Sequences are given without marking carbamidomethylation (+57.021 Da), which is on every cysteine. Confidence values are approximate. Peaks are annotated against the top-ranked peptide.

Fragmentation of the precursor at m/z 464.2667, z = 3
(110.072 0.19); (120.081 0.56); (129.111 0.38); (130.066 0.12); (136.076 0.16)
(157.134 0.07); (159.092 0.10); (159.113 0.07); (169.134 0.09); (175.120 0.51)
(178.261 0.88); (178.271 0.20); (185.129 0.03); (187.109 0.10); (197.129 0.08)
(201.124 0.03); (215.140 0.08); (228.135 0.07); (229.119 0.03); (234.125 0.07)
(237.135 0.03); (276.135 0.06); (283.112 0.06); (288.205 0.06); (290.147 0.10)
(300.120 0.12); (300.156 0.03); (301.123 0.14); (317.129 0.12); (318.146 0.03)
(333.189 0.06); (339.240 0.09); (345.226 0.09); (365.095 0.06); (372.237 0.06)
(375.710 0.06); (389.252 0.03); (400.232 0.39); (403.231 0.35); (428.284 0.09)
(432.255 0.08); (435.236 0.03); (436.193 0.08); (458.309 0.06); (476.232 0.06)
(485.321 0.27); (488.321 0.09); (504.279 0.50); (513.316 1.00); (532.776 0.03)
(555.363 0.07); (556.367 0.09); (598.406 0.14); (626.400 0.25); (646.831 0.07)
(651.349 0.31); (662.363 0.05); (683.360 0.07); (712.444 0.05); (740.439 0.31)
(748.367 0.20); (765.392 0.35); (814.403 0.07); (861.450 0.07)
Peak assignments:
- immonium F, 120.081
- internal AL-CO, 157.134
- y1, 175.120
- internal AL, 185.129
- internal TL-H2O, 197.129
- internal LD-CO, 201.124
- internal TL, 215.140
- internal LN, 228.135
- internal LD, 229.119
- y2, 290.147
- a4, 372.237
- b4, 400.232
- y3, 403.231
- a5, 485.321
- y4, 504.279
- b5, 513.316
- a6, 598.406
- b6, 626.400
- y5, 651.349
- a7, 712.444
- b7, 740.439
- y6-NH3, 748.367
- y6, 765.392
- y7-NH3, 861.450
Proposed peptide: RTAALLNFTLDR
How sure: 0.99
Precursor error: +3.9 ppm
Matched intensity: 57%
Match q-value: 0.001
Taxon: Rhizobium etli
Residues whose order the peaks leave open: R1-A4

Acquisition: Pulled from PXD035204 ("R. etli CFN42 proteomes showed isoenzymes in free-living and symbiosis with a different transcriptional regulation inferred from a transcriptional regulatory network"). Species of origin: Rhizobium etli CFN 42. Conditions of this sample: strain: CFN42; material: bacteroids from root nodules; setting: symbiosis with Phaseolus vulgaris; time: 18 days post-inoculation. The proteins had been digested by trypsin. The mass spectrometer used was LTQ, with HCD as the fragmentation method.